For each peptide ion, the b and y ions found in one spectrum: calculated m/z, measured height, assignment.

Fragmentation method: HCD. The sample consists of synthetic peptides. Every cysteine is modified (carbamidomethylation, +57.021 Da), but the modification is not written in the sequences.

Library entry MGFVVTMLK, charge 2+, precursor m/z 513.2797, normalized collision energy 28
147.1128	7	y1
189.0692	34	b2
260.1969	7	y2
336.1376	43	b3
345.7146	1	y6^2
391.2374	7	y3
419.2488	11	y7^2
435.2061	9	b4
447.7595	1	y8^2
492.2850	25	y4
534.2745	2	b5
591.3535	73	y5
635.3221	3	b6
690.4219	60	y6
766.3626	1	b7
837.4903	36	y7
879.4467	1	b8
894.5117	100	y8

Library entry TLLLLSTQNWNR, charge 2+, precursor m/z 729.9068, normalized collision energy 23
175.1190	6	y1
215.1390	30	b2
289.1619	13	y2
328.2231	58	b3
441.3072	51	b4
475.2412	8	y3
509.7569	4	y8^2
554.3912	33	b5
566.2989	9	y9^2
589.2841	19	y4
622.8409	26	y10^2
641.4232	8	b6
679.3830	1	y11^2
717.3427	19	y5
742.4709	2	b7
818.3904	29	y6
905.4224	100	y7
984.5724	3	b9
1018.5065	62	y8
1131.5906	26	y9
1170.6517	4	b10
1244.6746	12	y10
1284.6947	1	b11

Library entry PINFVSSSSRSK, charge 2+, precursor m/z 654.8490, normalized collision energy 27
147.1128	14	y1
211.1441	29	b2
325.1870	44	b3
472.2554	35	b4
549.7805	50	y10^2
564.3100	12	y5
571.3239	23	b5
606.3226	27	y11^2
651.3420	17	y6
738.3741	100	y7
837.4424	66	y8
984.5109	40	y9
1098.5538	90	y10

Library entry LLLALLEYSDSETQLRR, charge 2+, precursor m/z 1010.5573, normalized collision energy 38
175.1190	53	y1
227.1754	100	b2
340.2595	63	b3
411.2966	66	b4
524.3807	24	b5
627.8073	20	y10^2
637.4647	5	b6
673.4104	8	y5
889.4850	33	y7
897.4733	13	y15^2

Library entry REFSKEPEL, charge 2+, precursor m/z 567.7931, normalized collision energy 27
132.1019	1	y1
261.1445	4	y2
286.1510	2	b2
358.1973	81	y3
389.1981	4	b6^2
433.2194	2	b3
437.7245	17	b7^2
487.2399	4	y4
502.2458	74	b8^2
520.2514	5	b4
615.3348	1	y5
648.3464	25	b5
702.3668	1	y6
777.3890	100	b6
849.4352	1	y7
874.4418	1	b7
978.4778	1	y8
1003.4843	1	b8

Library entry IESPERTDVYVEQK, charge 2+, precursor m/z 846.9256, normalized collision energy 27
147.1128	18	y1
243.1339	11	b2
275.1714	48	y2
330.1660	4	b3
404.2140	28	y3
503.2824	16	y4
514.2563	4	b9^2
595.7880	8	b10^2
645.3223	9	b11^2
666.3457	15	y5
682.3463	7	y11^2
709.8436	6	b12^2
712.3624	3	b6
725.8622	100	y12^2
765.4141	13	y6
773.8728	4	b13^2
790.3835	7	y13^2
928.4371	33	b8
1027.5055	24	b9
1137.5898	3	y9
1190.5688	37	b10
1289.6372	50	b11
1418.6798	79	b12
1450.7173	3	y12
1546.7384	22	b13

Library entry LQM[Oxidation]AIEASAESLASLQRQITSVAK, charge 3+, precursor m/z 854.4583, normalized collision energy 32
147.1128	25	y1
218.1499	27	y2
242.1499	73	b2
389.1853	22	b3
460.2224	21	b4
505.2980	16	y5
573.3065	9	b5
751.4385	14	y14^2
815.9598	14	y15^2
851.4783	22	y16^2
894.9943	39	y17^2
930.5129	66	y18^2
995.0342	100	y19^2
1051.5762	56	y20^2
1087.0947	62	y21^2
1160.6124	42	y22^2
1230.7164	16	y11
1301.7535	12	y12
1630.9122	11	y15